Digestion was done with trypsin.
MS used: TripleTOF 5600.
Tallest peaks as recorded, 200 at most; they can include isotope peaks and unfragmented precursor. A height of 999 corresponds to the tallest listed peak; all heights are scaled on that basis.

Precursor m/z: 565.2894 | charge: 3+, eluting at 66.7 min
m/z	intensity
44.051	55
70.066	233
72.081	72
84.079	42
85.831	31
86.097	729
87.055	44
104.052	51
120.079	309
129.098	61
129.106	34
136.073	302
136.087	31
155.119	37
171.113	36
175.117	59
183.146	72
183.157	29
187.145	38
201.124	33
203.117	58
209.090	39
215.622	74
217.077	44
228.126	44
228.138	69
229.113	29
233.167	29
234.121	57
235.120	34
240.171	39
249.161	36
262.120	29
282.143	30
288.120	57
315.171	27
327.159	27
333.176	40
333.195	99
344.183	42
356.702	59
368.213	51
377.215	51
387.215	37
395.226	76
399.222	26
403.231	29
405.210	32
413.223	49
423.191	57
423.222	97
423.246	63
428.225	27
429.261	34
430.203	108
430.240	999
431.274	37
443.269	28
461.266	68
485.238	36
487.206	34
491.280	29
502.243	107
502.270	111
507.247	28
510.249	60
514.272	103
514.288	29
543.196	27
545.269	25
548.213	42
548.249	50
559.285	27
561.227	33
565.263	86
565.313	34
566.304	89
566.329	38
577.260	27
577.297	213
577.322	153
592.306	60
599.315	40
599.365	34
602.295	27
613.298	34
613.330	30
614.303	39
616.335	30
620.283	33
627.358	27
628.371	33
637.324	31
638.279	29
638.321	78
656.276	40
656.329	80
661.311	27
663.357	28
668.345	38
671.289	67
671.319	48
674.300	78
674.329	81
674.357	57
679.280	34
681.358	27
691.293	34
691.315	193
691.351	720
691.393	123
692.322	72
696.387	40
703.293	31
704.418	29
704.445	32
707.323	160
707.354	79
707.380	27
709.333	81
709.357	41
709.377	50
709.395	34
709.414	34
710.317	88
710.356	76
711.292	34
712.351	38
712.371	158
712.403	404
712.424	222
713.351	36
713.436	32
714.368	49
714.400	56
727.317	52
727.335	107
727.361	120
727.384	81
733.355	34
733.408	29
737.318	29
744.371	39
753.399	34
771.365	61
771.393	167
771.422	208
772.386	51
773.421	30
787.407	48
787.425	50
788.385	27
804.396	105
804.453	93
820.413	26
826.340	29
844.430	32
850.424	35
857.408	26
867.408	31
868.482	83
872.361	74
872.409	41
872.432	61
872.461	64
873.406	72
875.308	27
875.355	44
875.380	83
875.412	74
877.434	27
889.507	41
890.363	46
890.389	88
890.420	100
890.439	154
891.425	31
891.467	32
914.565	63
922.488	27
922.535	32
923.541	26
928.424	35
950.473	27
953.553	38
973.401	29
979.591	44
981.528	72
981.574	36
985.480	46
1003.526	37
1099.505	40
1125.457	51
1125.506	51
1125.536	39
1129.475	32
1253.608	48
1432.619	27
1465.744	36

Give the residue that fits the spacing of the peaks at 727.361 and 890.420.
The gap equals 163.059 and corresponds to tyrosine (Y), which has a residue mass of 163.063.

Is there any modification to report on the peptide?
No, none.

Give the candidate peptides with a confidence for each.
QPTISEAYINFPTGR
Conf.: high

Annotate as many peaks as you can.
175.117 = y1 | 333.195 = y3 | 430.240 = y4 | 215.622 = y4²⁺ | 577.297 = y5 | 691.351 = y6 | 804.453 = y7 | 327.159 = b3 | 656.329 = b6 | 727.361 = b7 | 890.420 = b8 | 1003.526 = b9 | 315.171 = y3-H2O | 413.223 = y4-NH3 | 674.329 = y6-NH3 | 787.407 = y7-NH3 | 950.473 = y8-NH3 | 209.090 = b2-NH3 | 423.222 = b4-NH3 | 510.249 = b5-NH3 | 638.321 = b6-H2O | 709.357 = b7-H2O | 710.317 = b7-NH3 | 872.409 = b8-H2O | 873.406 = b8-NH3 | 985.480 = b9-H2O | 1099.505 = b10-H2O | 559.285 = p-H2O³⁺ | 201.124 = int(IS) | 228.138 = int(IN) | 234.121 = int(NF-CO) | 262.120 = int(NF) | 288.120 = int(SEA) | 399.222 = int(PTIS) | 70.066 = imm. P | 86.097 = imm. L/I | 87.055 = imm. N | 120.079 = imm. F | 136.073 = imm. Y | 891.425 = b8+i

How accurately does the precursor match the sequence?
We calculate m/z 565.2897, so the error is -0.5 ppm.

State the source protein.
NADPH-dependent FMN reductase (Lreu_0091, A5VHP2, Limosilactobacillus reuteri), residues 193 to 207.

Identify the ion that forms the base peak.
Identity of m/z 430.240: y4 - the last 4 residues (PTGR), charge 1+.

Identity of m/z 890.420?
The m/z 890.420 peak is b8, meaning the first 8 residues (QPTISEAY), charge 1+.